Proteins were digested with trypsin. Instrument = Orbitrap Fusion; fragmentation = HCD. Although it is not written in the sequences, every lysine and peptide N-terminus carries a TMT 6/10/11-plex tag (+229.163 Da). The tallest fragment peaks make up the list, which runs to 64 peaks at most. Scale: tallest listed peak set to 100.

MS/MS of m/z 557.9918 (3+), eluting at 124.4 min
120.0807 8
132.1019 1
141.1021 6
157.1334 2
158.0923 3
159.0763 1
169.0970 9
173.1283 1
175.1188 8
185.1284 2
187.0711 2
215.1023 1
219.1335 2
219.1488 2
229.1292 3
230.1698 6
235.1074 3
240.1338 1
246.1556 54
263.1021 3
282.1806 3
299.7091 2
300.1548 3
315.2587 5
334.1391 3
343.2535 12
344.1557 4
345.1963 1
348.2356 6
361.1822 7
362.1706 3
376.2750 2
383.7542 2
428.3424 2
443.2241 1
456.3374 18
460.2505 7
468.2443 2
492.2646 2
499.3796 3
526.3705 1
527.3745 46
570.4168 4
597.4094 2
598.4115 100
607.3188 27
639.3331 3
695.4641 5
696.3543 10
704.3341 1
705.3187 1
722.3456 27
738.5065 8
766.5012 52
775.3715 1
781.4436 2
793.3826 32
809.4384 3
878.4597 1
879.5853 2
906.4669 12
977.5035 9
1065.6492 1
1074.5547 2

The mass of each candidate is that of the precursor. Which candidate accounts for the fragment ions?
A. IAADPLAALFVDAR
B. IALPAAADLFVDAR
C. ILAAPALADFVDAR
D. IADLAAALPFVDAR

C (ILAAPALADFVDAR).

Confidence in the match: secure, 99%
Annotated peaks:
m/z 120.0807: imm. F
m/z 141.1021: AP-28 internal
m/z 157.1334: LA-28 internal
m/z 158.0923: y_1-17
m/z 159.0763: AD-28 internal
m/z 169.0970: AP internal
m/z 175.1188: y_1
m/z 185.1284: LA internal
m/z 187.0711: AD internal
m/z 215.1023: VD internal
m/z 229.1292: y_2-17
m/z 230.1698: intact tag
m/z 235.1074: DF-28 internal
m/z 240.1338: AAP internal
m/z 246.1556: y_2
m/z 263.1021: DF internal
m/z 282.1806: PAL internal
m/z 300.1548: LAD internal
m/z 315.2587: a_1
m/z 334.1391: ADF internal
m/z 343.2535: b_1
m/z 344.1557: y_3-17
m/z 361.1822: y_3
m/z 362.1706: DFV internal
m/z 428.3424: a_2
m/z 443.2241: y_4-17
m/z 456.3374: b_2
m/z 460.2505: y_4
m/z 468.2443: PALAD internal
m/z 499.3796: a_3
m/z 527.3745: b_3
m/z 570.4168: a_4
m/z 598.4115: b_4
m/z 607.3188: y_5
m/z 695.4641: b_5
m/z 704.3341: y_6-18
m/z 705.3187: y_6-17
m/z 722.3456: y_6
m/z 738.5065: a_6
m/z 766.5012: b_6
m/z 775.3715: y_7-18
m/z 793.3826: y_7
m/z 879.5853: b_7
m/z 906.4669: y_8
m/z 977.5035: y_9
m/z 1065.6492: b_9
m/z 1074.5547: y_10